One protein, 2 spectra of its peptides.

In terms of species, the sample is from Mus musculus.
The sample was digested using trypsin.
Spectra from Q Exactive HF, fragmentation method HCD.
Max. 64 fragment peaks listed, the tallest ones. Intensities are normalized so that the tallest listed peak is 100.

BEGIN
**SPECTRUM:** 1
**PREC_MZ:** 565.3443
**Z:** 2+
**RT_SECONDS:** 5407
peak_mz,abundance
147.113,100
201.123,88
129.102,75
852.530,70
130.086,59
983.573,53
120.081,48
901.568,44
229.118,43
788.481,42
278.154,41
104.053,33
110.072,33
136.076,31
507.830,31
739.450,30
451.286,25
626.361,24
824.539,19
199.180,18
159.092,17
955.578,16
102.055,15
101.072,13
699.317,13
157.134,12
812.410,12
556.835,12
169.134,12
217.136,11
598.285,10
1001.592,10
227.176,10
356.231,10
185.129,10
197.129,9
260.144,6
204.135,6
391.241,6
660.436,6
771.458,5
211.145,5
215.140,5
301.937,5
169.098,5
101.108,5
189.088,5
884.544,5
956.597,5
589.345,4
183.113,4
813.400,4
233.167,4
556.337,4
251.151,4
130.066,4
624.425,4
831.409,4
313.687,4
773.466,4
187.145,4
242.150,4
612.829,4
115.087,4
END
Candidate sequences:
1) DLLQRLLMK: high, 99%
Explained peaks: 101.072 (imm. Q), 101.108 (imm. K), 104.053 (imm. M), 129.102 (y1-H2O), 130.086 (y1-NH3), 147.113 (y1), 199.180 (LL-CO internal), 201.123 (a2), 227.176 (LL internal), 229.118 (b2), 242.150 (LQ internal), 260.144 (y2-H2O), 278.154 (y2), 313.687 (b5++), 391.241 (y3), 451.286 (y7++), 507.830 (y8++), 556.337 (precursor-H2O++), 556.835 (precursor-NH3++), 626.361 (b5), 739.450 (b6), 771.458 (y6-NH3), 788.481 (y6), 824.539 (a7), 852.530 (b7), 884.544 (y7-NH3), 901.568 (y7), 955.578 (a8), 983.573 (b8)

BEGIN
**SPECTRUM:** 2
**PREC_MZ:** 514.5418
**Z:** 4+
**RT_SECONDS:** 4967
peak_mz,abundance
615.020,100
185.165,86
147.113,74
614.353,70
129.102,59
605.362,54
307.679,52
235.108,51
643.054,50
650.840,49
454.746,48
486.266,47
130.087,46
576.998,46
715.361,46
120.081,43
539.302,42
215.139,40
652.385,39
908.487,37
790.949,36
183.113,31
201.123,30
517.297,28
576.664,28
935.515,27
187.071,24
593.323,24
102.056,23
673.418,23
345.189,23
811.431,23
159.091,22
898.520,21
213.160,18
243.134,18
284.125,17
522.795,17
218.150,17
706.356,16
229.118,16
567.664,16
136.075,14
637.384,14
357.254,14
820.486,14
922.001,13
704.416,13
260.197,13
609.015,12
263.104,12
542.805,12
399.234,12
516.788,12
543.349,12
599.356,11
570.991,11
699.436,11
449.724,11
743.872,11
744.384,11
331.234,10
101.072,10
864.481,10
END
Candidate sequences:
1) VIDFGFARLKPPDNQPLK: high, 99%
Explained peaks: 101.072 (imm. Q), 120.081 (imm. F), 129.102 (y1-H2O), 130.087 (y1-NH3), 147.113 (y1), 185.165 (a2), 213.160 (b2), 260.197 (y2), 357.254 (y3), 454.746 (y8++), 486.266 (b13+++), 576.664 (y15+++), 576.998 (y15+++ 13C), 599.356 (y5), 614.353 (b11-NH3++), 790.949 (y14++), 811.431 (y7), 864.481 (y15++), 908.487 (y8), 922.001 (y16++)

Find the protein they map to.
Ribosomal protein S6 kinase alpha-5 (Rps6ka5, Q8C050).

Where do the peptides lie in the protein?
DLLQRLLMK (287-295), VIDFGFARLKPPDNQPLK (627-644).

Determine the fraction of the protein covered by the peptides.
That is 27 of 863 residues, so 3%.